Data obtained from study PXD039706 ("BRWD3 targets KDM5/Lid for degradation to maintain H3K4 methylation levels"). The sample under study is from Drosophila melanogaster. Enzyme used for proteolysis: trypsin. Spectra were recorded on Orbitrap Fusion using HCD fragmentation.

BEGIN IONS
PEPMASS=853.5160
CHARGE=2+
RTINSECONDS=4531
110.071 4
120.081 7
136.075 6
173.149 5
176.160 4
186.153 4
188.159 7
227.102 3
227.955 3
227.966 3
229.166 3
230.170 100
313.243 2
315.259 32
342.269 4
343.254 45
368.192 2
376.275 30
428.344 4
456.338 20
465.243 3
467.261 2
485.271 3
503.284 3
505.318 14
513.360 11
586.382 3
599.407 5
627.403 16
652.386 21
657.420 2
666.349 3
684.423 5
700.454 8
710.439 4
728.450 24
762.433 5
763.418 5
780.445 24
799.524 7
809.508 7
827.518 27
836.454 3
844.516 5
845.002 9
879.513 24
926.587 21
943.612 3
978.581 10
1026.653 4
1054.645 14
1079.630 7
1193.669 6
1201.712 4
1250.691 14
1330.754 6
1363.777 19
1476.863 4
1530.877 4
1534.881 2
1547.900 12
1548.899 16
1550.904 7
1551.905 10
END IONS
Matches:
#1 [TMT6plex]-ILGNTVVQFEK[TMT6plex] 0.99
Mods: a TMT 6/10/11-plex tag on the N-terminus and a TMT 6/10/11-plex tag on K11
Formula: C73[13C]8H134N16[15N]2O21
Share of listed intensity explained: 81%
Backbone bonds with an ion: 10 of 10
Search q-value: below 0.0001
Measured neutral mass: 1705.017 Da
Peak assignments: 376.28 (y1 +K[TMT6plex]), 505.32 (y2 +E), 652.39 (y3 +F), 780.45 (y4 +Q), 879.51 (y5 +V), 978.58 (y6 +V), 1079.63 (y7 +T), 1193.67 (y8 +N), 1250.69 (y9 +G), 1363.78 (y10 +L), 343.25 (b1 +[TMT6plex]-I), 456.34 (b2 +L), 513.36 (b3 +G), 627.40 (b4 +N), 728.45 (b5 +T), 827.52 (b6 +V), 926.59 (b7 +V), 1054.65 (b8 +Q), 1201.71 (b9 +F), 1330.75 (b10 +E), 762.43 (y4-18), 763.42 (y4-17), 710.44 (b5-18), 809.51 (b6-18), 315.26 (a1), 428.34 (a2), 599.41 (a4), 700.45 (a5), 799.52 (a6), 1026.65 (a8), 844.52 (prec-18^2), 845.00 (prec-17^2), 120.08 (imm. F), 230.17 (tag ion)